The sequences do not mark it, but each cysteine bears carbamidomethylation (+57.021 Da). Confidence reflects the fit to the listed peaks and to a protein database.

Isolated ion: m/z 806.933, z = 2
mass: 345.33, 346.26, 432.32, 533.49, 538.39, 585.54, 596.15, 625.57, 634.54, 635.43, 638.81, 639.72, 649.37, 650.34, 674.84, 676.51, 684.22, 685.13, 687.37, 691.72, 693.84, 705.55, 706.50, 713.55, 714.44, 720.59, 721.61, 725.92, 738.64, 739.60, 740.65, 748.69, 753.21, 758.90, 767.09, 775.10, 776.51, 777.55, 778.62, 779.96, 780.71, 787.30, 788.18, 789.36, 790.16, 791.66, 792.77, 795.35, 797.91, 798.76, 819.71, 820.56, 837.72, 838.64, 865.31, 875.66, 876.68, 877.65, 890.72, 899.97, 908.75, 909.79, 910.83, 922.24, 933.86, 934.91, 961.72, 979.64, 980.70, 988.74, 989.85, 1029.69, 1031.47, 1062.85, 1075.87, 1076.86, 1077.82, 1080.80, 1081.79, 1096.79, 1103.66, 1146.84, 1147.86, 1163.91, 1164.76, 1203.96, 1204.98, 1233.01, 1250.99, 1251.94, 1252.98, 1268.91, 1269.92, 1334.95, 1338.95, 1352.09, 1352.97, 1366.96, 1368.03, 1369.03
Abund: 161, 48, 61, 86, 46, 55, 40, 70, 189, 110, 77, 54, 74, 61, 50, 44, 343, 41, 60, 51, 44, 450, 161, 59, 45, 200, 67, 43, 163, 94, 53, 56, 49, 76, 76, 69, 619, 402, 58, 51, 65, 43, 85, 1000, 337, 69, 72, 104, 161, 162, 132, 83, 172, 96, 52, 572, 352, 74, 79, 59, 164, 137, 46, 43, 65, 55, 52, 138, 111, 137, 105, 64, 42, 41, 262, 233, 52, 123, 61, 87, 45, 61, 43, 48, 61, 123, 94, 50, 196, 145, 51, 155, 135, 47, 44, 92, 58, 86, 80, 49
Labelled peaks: 345.33 is y3, 432.32 is y4, 533.49 is y5, 538.39 is b5, 625.57 is b6, 634.54 is y6, 684.22 is y14²⁺, 705.55 is y7, 706.50 is y7 M+1, 720.59 is b7-H2O, 721.61 is b7-H2O M+1, 738.64 is b7, 739.60 is b7 M+1, 776.51 is y8, 777.55 is y8 M+1, 797.91 is precursor-H2O²⁺, 819.71 is b8-H2O, 820.56 is b8-H2O M+1, 837.72 is b8, 838.64 is b8 M+1, 875.66 is y9, 876.68 is y9 M+1, 890.72 is b9-H2O, 908.75 is b9, 961.72 is b10-H2O, 979.64 is b10, 988.74 is y10, 989.85 is y10 M+1, 1062.85 is b11-H2O, 1075.87 is y11, 1080.80 is b11, 1081.79 is b11 M+1, 1146.84 is y12, 1147.86 is y12 M+1, 1163.91 is b12-H2O, 1203.96 is y13, 1204.98 is y13 M+1, 1268.91 is b13, 1269.92 is b13 M+1, 1366.96 is y14, 1368.03 is y14 M+1
Proposed sequence: FVYGASLVAATTSTPK [0.99]
Mods: none; Intensity explained: 56%; Backbone bonds with an ion: 12 of 15; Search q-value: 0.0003

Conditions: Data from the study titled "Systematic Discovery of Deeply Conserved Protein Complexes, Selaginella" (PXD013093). Species sampled: Selaginella moellendorffii. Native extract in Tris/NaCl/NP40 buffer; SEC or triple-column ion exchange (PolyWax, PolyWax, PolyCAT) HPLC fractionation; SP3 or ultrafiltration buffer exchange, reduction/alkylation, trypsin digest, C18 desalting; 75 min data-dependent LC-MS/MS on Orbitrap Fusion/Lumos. Conditions of this sample: run type: fraction series; material: green tissue; extract: native protein extract, size exclusion chromatography; fraction: SEC fraction 30. The digest was prepared with trypsin. The mass spectrometer was Orbitrap Fusion Lumos. Low-resolution MS/MS; allow 0.5 m/z on fragment masses.